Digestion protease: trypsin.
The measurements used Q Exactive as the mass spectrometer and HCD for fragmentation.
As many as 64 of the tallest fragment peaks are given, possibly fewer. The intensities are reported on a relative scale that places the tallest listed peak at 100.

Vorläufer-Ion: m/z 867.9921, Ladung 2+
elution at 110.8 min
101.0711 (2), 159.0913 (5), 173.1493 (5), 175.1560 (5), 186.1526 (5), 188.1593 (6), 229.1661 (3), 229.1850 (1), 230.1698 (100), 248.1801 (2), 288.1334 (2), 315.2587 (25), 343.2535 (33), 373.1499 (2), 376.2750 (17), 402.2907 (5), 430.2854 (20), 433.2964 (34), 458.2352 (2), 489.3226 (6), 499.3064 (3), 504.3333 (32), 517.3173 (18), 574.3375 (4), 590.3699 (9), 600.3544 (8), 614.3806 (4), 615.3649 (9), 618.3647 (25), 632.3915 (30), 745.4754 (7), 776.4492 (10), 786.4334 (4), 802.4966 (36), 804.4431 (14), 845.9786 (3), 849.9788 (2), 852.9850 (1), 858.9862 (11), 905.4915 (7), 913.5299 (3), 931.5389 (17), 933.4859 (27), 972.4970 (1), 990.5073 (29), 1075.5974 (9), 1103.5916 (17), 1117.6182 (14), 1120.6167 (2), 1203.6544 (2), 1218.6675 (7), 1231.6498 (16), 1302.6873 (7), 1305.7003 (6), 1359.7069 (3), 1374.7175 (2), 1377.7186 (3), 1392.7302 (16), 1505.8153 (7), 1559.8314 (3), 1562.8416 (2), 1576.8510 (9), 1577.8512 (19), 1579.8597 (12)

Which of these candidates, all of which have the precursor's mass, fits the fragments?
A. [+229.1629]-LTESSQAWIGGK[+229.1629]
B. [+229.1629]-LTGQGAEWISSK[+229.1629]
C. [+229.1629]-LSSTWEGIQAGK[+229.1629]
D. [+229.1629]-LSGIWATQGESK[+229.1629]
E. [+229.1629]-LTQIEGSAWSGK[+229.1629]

The answer is C.

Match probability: 99%
Fragment ions: cleaved tag = 230.17, y(6) = 802.50, y(2) = 433.30, b(1) = 343.25, y(3) = 504.33, y(4) = 632.39, b(7) = 990.51, b(6) = 933.49, b(4) = 618.36, a(1) = 315.26, b(2) = 430.29, b(3) = 517.32, y(1) = 376.28, b(8) = 1103.59, y(7) = 931.54, y(11) = 1392.73, b(9) = 1231.65, y(8) = 1117.62, b(5) = 804.44, prec-18(2+) = 858.99, a(5) = 776.45, a(8) = 1075.60, y(4)-17 = 615.36, a(4) = 590.37, b(4)-18 = 600.35, y(5) = 745.48, b(10) = 1302.69, y(9) = 1218.67, a(6) = 905.49, y(10) = 1305.70, a(3) = 489.32, immonium W = 159.09, a(2) = 402.29, b(5)-18 = 786.43, y(4)-18 = 614.38, b(3)-18 = 499.31, b(11) = 1359.71, y(7)-18 = 913.53, a(9) = 1203.65, immonium Q = 101.07, y(11)-18 = 1374.72, TW internal = 288.13, WEG internal = 373.15, b(7)-18 = 972.50